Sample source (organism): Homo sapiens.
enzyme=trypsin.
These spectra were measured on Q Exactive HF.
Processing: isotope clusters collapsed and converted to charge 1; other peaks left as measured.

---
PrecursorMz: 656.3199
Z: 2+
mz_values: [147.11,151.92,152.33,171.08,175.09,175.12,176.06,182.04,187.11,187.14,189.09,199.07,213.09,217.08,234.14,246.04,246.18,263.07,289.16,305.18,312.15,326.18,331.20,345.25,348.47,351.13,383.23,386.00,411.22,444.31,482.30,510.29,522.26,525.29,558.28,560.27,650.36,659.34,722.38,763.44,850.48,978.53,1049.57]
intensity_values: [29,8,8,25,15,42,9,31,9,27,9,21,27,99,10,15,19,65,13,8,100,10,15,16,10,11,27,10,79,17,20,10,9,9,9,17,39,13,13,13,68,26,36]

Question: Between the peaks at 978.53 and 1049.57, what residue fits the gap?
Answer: Measured gap 71.04 versus residue mass 71.04: a match to alanine (A).

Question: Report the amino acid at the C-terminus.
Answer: Lysine (K)

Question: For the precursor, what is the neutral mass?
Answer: 1310.625 Da; that is (m/z − 1.00728) times 2.

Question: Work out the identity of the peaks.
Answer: y1 +K = 147.11, y2 +S = 234.14, y3 +P = 331.20, y5 +YR = 650.36, y6 +I = 763.44, y7 +S = 850.48, y8 +Q = 978.53, y9 +A = 1049.57, y9^2 = 525.29, b2 +DM[+15.9949] = 263.07, b2-CH4SO = 199.07

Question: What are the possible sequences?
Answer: {"DM[+15.9949]AQSIYRPSK": "near certain, 99%"}

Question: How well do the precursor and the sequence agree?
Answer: The computed m/z is 656.3217; the error is therefore -2.8 ppm.